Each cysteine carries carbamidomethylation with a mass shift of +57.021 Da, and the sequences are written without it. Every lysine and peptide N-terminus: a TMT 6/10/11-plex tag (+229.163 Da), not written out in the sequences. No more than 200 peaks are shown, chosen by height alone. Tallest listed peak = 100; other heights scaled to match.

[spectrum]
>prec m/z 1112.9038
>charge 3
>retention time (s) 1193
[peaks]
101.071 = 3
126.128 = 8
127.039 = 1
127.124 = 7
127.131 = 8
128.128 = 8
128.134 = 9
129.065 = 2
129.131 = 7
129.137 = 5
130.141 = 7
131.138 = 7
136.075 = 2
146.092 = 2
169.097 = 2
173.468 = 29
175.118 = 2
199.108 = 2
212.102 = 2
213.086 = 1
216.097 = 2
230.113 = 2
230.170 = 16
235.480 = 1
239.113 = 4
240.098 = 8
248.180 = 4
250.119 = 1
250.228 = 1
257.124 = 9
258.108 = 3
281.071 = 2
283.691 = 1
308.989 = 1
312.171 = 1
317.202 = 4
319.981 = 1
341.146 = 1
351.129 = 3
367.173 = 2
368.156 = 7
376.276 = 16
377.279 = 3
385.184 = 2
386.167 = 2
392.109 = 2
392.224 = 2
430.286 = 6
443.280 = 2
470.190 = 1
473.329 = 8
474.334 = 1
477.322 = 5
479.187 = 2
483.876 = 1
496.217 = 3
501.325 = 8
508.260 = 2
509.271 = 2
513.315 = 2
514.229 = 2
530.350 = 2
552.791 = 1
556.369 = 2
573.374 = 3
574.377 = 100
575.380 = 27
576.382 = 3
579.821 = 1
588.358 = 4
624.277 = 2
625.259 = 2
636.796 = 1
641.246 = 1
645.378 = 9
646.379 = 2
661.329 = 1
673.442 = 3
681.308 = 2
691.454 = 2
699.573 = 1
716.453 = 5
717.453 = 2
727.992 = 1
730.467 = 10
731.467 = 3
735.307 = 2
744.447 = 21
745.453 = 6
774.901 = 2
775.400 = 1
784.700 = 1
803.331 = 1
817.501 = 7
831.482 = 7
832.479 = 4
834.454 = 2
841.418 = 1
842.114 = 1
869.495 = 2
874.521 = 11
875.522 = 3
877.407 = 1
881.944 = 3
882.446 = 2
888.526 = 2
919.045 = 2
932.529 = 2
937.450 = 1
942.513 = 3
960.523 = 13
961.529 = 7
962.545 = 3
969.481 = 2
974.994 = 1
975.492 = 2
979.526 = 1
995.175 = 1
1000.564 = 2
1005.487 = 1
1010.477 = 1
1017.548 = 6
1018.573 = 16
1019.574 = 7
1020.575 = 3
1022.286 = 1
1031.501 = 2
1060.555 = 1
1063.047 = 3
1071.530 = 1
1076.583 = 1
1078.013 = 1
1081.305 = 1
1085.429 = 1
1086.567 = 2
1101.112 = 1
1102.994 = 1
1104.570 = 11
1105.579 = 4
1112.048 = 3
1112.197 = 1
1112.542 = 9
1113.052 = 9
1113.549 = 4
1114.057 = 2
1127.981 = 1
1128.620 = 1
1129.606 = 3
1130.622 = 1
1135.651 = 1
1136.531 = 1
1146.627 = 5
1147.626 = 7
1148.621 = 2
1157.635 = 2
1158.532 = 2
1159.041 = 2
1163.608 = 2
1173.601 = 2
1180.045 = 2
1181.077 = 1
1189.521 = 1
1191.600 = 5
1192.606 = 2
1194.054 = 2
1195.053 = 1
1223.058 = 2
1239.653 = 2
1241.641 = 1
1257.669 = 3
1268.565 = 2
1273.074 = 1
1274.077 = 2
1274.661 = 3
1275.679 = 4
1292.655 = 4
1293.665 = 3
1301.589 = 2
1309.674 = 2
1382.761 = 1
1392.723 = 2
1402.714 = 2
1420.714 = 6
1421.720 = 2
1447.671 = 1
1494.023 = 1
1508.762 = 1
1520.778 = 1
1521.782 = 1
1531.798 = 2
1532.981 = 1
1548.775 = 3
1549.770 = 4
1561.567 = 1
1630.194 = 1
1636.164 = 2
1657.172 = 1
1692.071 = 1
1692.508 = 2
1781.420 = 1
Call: SIASGVSEGSSTQQQQQQQQGSGSGVPTK via the M+2 peak
Confidence in the match: low
Alternatives: SIASGVSEGSSTQQQQQQQQ(deam)GSGSGVPTK via the M+1 peak (very low); SIASGVSEGSSTQQQQQQQ(deam)QGSGSGVPTK via the M+1 peak (very low)
What each peak is, taking the likeliest candidate:
574.377	y3+
575.380	y3+ isotope
744.447	b6+
376.276	y1+
1018.573	y9+
230.170	whole tag
960.523	b8+
874.521	y7+
1104.570	b10+
730.467	y5+
645.378	b5+
257.124	int. QQ
128.134	reporter
473.329	a3+
127.131	reporter
126.128	reporter
128.128	reporter
501.325	b3+
130.141	reporter
1019.574	y9+ isotope
127.124	reporter
131.138	reporter
961.529	b8+ isotope
129.131	reporter
1147.626	y10+ isotope
831.482	b7+
817.501	y6+
430.286	b2+
1420.714	b13+
1017.548	b9+
745.453	b6+ isotope
129.137	reporter
477.322	y2+
716.453	a6+
1191.600	b11+
1146.627	y10+
1105.579	b10+ isotope
1549.770	b14+ isotope
1292.655	b12+
588.358	b4+
832.479	b7+ isotope
317.202	b1+
377.279	y1+ isotope
673.442	y4+
1129.606	y10-NH3+
576.382	y3+ 2nd isotope
731.467	y5+ isotope
1548.775	b14+
101.071	imm Q
942.513	b8-H2O+
1293.665	b12+ isotope
1257.669	y11-NH3+
875.522	y7+ isotope
1020.575	y9+ 2nd isotope
1192.606	b11+ isotope
1402.714	b13-H2O+
385.184	int. QQQ
556.369	y3-H2O+
646.379	b5+ isotope
1148.621	y10+ 2nd isotope
1421.720	b13+ isotope
1163.608	a11+
1392.723	a13+
1000.564	y9-H2O+
212.102	int. TQ-H2O
1173.601	b11-H2O+
1086.567	b10-H2O+
199.108	int. PT
230.113	int. TQ
717.453	a6+ isotope
216.097	int. ASG
932.529	a8+
474.334	a3+ isotope
1520.778	a14+
1128.620	y10-H2O+
1521.782	a14+ isotope
1076.583	a10+

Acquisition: This sample is of Thermochaetoides thermophila origin. Conditions of this sample: strain: CGMCC 3.17990; material: mycelium; medium: CCM medium; time: 3 days growth; temperature: 30, 50 and 55 °C mixed in one TMT set; fraction: 1. Protease: trypsin. Acquisition: HCD on Q Exactive Plus.